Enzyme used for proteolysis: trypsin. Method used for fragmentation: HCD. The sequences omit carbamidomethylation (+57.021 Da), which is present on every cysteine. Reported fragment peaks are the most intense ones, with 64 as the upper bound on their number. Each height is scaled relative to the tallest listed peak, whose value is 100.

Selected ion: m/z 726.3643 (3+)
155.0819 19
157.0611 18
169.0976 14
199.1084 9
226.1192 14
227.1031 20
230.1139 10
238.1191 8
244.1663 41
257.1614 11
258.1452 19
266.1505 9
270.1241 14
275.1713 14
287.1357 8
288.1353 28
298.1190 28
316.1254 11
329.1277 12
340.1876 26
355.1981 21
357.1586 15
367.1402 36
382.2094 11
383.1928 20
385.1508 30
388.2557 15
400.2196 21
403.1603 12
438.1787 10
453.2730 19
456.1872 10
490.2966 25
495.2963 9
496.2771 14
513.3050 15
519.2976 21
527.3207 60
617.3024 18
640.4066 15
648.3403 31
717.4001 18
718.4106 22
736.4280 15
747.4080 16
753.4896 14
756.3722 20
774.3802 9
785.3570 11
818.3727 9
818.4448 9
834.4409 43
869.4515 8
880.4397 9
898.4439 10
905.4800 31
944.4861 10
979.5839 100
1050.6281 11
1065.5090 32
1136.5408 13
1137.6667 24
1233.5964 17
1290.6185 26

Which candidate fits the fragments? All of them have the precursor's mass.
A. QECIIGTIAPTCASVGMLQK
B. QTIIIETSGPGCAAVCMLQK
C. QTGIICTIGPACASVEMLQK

C = QTGIICTIGPACASVEMLQK. Matches among the b and y ions: 3 for A, 4 for B and 18 for C.

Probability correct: 0.99
Interpreted peaks: internal GPA = 226.1192, b2 = 230.1139, y2-18 = 257.1614, y2-17 = 258.1452, y2 = 275.1713, b3 = 287.1357, internal PAC = 329.1277, b4-18 = 382.2094, b4-17 = 383.1928, y3 = 388.2557, b4 = 400.2196, b5-18 = 495.2963, b5-17 = 496.2771, b5 = 513.3050, y4 = 519.2976, y11(2+) = 617.3024, y5 = 648.3403, y6 = 747.4080, b7-18 = 756.3722, b7 = 774.3802, y7 = 834.4409, b8-18 = 869.4515, y16-18(2+) = 880.4397, y8 = 905.4800, b9 = 944.4861, y9 = 1065.5090, y10 = 1136.5408, y11 = 1233.5964, y12 = 1290.6185
Probably mixed in: EWSAPELLPSVPK, 2+, precursor 726.89. Ions: y2 = 244.1663, b3 = 403.1603, y5 = 527.3207, y6 = 640.4066, y7 = 753.4896, y9 = 979.5839, y10 = 1050.6281